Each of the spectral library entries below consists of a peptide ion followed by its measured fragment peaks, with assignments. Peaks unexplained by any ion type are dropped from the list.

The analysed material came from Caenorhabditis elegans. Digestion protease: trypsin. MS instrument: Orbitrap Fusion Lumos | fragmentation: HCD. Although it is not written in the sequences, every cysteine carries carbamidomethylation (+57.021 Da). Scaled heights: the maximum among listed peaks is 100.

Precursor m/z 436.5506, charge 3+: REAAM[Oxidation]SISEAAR
158.0932: 4.08 y1-NH3
175.1198: 14.88 y1
288.1349: 5.64 b5++
300.1679: 5.41 y3-NH3
317.1954: 10.77 y3
322.6467: 6.27 b6-H2O++
357.1905: 6.12 b3
400.2319: 5.68 a4
428.2287: 50.05 b4
446.2437: 12.03 y4
533.2723: 100.00 y5
575.2635: 12.95 b5
634.3029: 9.36 a6
644.2851: 10.93 b6-H2O
646.3594: 6.95 y6
662.2969: 25.34 b6
733.3864: 13.73 y7
Est. probability: 99%

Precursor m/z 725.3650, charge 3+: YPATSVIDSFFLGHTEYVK
110.0715: 4.29 H immonium
120.0810: 42.55 F immonium
129.1028: 10.78 y1-H2O
130.0865: 5.57 y1-NH3
136.0760: 46.36 Y immonium
141.1027: 15.81 int PA-CO
147.1133: 21.35 y1
169.0976: 20.87 int PA
229.1199: 7.98 int ID
233.1295: 32.23 a2
246.1814: 12.74 y2
252.1344: 11.79 int PAT-H2O
261.1246: 33.84 b2
270.1454: 28.22 int PAT
295.1429: 8.40 int FF
332.1611: 15.49 b3
388.7015: 15.49 y6++
409.2486: 9.94 y3
456.2476: 10.50 int PATSV
619.3055: 10.33 b6
639.3389: 23.28 y5
664.3400: 10.72 y11++
776.3995: 28.20 y6
778.4020: 22.92 y13++
833.4193: 100.00 y7
916.4462: 12.35 b9-H2O
921.9736: 9.88 y16++
946.5029: 45.75 y8
948.4776: 9.17 y17-H2O++
957.4976: 16.46 y17++
1093.5703: 32.47 y9
1240.6447: 14.45 y10
1327.6671: 17.91 y11
1442.6991: 36.62 y12
1555.7852: 17.65 y13
Est. probability: 99%

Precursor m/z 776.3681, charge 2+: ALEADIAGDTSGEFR
120.0817: 1.78 F immonium
157.1343: 20.54 a2
173.0923: 2.04 int EA-CO
175.1199: 4.72 y1
183.0779: 2.52 int EA-H2O
185.1294: 24.35 b2
201.0880: 3.56 int EA
243.1353: 3.52 int LE
298.1049: 7.60 int EAD-H2O
300.1577: 3.37 int ADI
305.1606: 1.73 y2-NH3
314.1729: 16.11 b3
316.1166: 9.39 int EAD
322.1897: 10.88 y2
371.1942: 3.58 int ADIA
385.2118: 4.64 b4
429.2017: 6.34 int LEAD
472.2433: 3.74 a5
482.2287: 5.28 b5-H2O
500.2389: 18.90 b5
508.2548: 3.77 y4
585.3290: 2.84 a6
595.2914: 6.11 y5
613.3206: 4.22 b6
696.3361: 32.20 y6
811.3630: 8.88 y7
851.3541: 1.62 y8-NH3
868.3844: 66.70 y8
921.4117: 3.08 y9-H2O
939.4219: 100.00 y9
1034.5026: 1.40 y10-H2O
1052.5071: 32.06 y10
1167.5331: 31.64 y11
1220.5505: 1.53 y12-H2O
1238.5729: 25.78 y12
1349.6057: 2.91 y13-H2O
1367.6179: 12.98 y13
Est. probability: 99%

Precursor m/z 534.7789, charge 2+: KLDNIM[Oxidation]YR
136.0762: 16.55 Y immonium
175.1202: 18.79 y1
242.1878: 14.35 b2
338.1870: 7.67 y2
340.1922: 8.45 b3-NH3
357.2152: 16.90 b3
421.2204: 11.55 y3-CH4SO
454.2332: 10.40 b4-NH3
485.2184: 13.13 y3
502.7842: 100.00 precursor-CH4SO++
526.2689: 35.53 precursor-NH3++
598.3020: 11.23 y4
648.3506: 28.50 y5-CH4SO
712.3449: 19.48 y5
763.3788: 98.57 y6-CH4SO
827.3767: 98.07 y6
876.4617: 77.73 y7-CH4SO
940.4616: 72.65 y7
Est. probability: 99%

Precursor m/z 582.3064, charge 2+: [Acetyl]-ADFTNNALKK
114.0553: 6.43 b1
120.0814: 36.77 F immonium
129.1029: 19.35 y1-H2O
130.0872: 6.91 y1-NH3
147.1135: 17.52 y1
216.0989: 5.47 int TN
229.0830: 19.30 b2
235.1094: 23.05 int DF-CO
249.1274: 4.40 int FT
263.1038: 6.45 int DF
275.2095: 19.15 y2
299.1715: 4.84 int NAL
300.1323: 9.27 int NNA
348.1581: 11.65 a3
376.1543: 22.30 b3
394.7381: 9.36 y7++
401.1810: 8.91 int TNNA
413.2173: 6.10 int NNAL
459.1901: 7.85 b4-H2O
459.2627: 7.40 y8-H2O++
468.2735: 31.93 y8++
516.7780: 6.70 y9-H2O++
525.7876: 27.44 y9++
573.3840: 7.17 y5
573.7996: 13.70 precursor-NH3++
670.3989: 9.03 y6-NH3
687.4197: 35.86 y6
771.4435: 15.12 y7-NH3
776.3276: 19.87 b7
788.4673: 100.00 y7
935.5394: 20.67 y8
1050.5635: 20.94 y9
Est. probability: 99%

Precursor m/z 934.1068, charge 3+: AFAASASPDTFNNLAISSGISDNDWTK
120.0810: 30.57 F immonium
129.1031: 9.62 y1-H2O
147.1133: 20.75 y1
191.1187: 36.65 a2
213.0887: 9.63 int PD
219.1139: 73.44 b2
229.0929: 8.67 int NN
230.0770: 12.08 int DN
248.1617: 26.37 y2
258.1463: 11.09 int SGI
290.1512: 76.42 b3
361.1878: 36.38 b4
377.1805: 16.38 int FAAS
430.2093: 34.64 b5-H2O
432.1386: 20.61 int SDND
434.2430: 44.21 y3
448.2238: 28.39 b5
501.2478: 26.90 b6-H2O
519.2598: 19.80 b6
549.2748: 16.46 y4
575.2470: 13.89 int PDTFN
588.2803: 16.15 b7-H2O
606.2929: 25.10 b7
663.3116: 35.21 y5
689.2910: 27.59 int PDTFNN
778.3356: 24.40 y6
802.3782: 18.58 y15-NH3++
847.3600: 13.62 y7-H2O
865.3725: 90.28 y7
978.4531: 21.75 y8
1035.4833: 64.65 y9
1122.5104: 61.91 y10
1192.5320: 17.85 y11-NH3
1209.5419: 97.12 y11
1210.5443: 100.00 y11 13C
1322.6285: 30.15 y12
1323.6245: 38.35 y12 13C
1393.6790: 35.28 y13
Est. probability: 99%